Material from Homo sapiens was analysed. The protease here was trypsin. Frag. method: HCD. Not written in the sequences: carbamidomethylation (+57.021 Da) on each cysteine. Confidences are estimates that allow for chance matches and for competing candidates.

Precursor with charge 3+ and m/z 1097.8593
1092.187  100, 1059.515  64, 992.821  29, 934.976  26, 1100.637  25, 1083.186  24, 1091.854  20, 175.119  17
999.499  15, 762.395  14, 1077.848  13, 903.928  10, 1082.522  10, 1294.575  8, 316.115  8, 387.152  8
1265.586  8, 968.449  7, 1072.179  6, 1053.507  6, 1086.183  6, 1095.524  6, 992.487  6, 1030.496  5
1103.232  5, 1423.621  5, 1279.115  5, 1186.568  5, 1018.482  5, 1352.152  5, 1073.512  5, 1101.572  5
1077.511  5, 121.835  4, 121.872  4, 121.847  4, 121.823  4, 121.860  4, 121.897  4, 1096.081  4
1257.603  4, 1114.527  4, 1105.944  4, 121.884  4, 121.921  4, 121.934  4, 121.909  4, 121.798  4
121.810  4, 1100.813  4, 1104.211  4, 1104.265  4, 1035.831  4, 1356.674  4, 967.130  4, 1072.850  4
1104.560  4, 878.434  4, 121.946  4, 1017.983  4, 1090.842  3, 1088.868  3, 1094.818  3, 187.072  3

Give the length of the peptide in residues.
Length: 28 residues.

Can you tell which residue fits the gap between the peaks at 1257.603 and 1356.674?
The gap is 99.071, which matches valine (V), residue mass 99.068.

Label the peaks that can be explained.
y1 175.119; b2 187.072; b3 316.115; b4 387.152; y6 762.395; y15^2+ 878.434; b15^2+ 903.928; y16^2+ 934.976; b16^2+ 968.449; y8 992.487; y25^3+ 992.821; y17^2+ 999.499; b17^2+ 1017.983; b17^2+ iso1 1018.482; y26^3+ 1035.831; b18^2+ 1053.507; y27^3+ 1059.515; precursor-H2O^3+ 1091.854; precursor-NH3^3+ 1092.187; y10 1186.568; y11 1257.603; b22^2+ 1265.586; b11 1294.575; y12 1356.674; b12 1423.621

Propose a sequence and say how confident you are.
* DAEAWFTSRTEELNREVAGHTEQLQMSR, probability 99%